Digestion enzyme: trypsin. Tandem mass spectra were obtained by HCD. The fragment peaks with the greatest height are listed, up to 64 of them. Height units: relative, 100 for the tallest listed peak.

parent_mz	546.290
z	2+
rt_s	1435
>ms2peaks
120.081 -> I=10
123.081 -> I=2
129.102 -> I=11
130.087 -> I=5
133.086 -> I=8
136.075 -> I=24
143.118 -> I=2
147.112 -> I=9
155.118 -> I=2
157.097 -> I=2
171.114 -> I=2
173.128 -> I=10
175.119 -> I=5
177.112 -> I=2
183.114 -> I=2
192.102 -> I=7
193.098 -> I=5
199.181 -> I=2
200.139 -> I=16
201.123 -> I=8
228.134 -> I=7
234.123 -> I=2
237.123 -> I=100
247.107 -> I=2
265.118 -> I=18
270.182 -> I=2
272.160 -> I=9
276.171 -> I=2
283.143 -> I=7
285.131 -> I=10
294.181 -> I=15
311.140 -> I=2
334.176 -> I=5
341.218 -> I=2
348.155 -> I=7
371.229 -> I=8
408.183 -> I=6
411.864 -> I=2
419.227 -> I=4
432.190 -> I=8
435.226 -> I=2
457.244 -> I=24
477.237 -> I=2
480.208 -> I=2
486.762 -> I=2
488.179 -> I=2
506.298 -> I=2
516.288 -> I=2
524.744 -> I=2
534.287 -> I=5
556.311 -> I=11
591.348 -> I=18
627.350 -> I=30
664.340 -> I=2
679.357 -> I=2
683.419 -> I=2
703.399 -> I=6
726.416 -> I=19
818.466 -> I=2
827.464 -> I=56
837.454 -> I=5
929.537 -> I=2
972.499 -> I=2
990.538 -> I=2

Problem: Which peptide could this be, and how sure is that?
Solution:
1. TYTVAVYFK (confidence 99%)

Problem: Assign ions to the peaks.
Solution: 120.081 is Imm-F; 129.102 is y1-H2O; 130.087 is y1-NH3; 136.075 is Imm-Y; 143.118 is internal-VA-CO; 147.112 is y1; 171.114 is internal-VA; 173.128 is internal-TV-CO; 183.114 is internal-TV-H2O; 201.123 is internal-TV; 237.123 is a2; 247.107 is b2-H2O; 265.118 is b2; 270.182 is internal-VAV; 272.160 is internal-TVA; 276.171 is y2-H2O; 283.143 is internal-YF-CO; 294.181 is y2; 311.140 is internal-YF; 334.176 is internal-AVY; 348.155 is b3-H2O; 371.229 is internal-TVAV; 435.226 is internal-YTVA; 457.244 is y3; 486.762 is y8-H2O 2+; 556.311 is y4; 627.350 is y5; 726.416 is y6; 827.464 is y7